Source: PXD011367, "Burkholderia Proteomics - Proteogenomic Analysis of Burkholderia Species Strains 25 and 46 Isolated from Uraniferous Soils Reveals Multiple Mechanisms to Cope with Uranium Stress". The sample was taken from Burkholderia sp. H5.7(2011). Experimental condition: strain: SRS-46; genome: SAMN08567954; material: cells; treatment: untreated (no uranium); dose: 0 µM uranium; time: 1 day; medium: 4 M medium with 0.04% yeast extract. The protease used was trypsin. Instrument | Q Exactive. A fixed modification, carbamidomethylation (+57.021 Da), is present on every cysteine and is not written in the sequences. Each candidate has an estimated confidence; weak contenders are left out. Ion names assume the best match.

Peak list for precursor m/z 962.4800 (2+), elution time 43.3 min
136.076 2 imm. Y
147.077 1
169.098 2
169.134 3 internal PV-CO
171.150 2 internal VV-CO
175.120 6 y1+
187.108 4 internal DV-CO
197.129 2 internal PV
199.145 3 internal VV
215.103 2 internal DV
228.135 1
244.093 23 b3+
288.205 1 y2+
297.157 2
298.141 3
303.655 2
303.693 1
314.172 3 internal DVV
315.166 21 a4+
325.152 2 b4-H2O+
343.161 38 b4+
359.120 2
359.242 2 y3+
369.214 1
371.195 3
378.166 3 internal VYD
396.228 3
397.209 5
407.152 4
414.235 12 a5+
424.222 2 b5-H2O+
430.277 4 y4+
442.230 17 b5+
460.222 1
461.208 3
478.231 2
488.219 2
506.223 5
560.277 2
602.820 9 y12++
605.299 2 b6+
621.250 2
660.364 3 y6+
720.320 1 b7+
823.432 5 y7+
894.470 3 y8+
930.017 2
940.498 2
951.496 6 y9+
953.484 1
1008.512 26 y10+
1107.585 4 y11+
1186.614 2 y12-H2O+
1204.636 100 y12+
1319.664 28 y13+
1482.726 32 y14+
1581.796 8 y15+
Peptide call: GADVVYDPVGGAYTEAALR (99%)
Formula: C85H130N22O29 | Matched intensity: 88% | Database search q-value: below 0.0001 | Observed mass: 1922.945 Da | Order not shown by the fragments: G1-D3, T14-E15